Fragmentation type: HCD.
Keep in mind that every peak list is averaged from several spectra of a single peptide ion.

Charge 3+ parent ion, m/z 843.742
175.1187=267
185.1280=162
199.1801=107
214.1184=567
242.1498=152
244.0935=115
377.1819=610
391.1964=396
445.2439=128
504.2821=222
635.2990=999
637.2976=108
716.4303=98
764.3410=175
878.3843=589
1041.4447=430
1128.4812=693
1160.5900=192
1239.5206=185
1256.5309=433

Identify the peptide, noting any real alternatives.
  VNYLLLSGDNALQSYNEPMTMR: almost certain, 99%

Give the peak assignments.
[(175.1187, "y1"), (185.1280, "int. AL"), (214.1184, "b2"), (242.1498, "int. LQ"), (244.0935, "int. NE"), (377.1819, "b3"), (391.1964, "int. NYL"), (504.2821, "int. NYLL"), (635.2990, "y5"), (716.4303, "b6"), (764.3410, "y6"), (878.3843, "y7"), (1041.4447, "y8"), (1128.4812, "y9"), (1160.5900, "b11"), (1239.5206, "y10-NH3"), (1256.5309, "y10")]

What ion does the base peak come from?
You are looking at y5 at m/z 635.2990, which corresponds to the last 5 residues (PMTMR), charge 1+.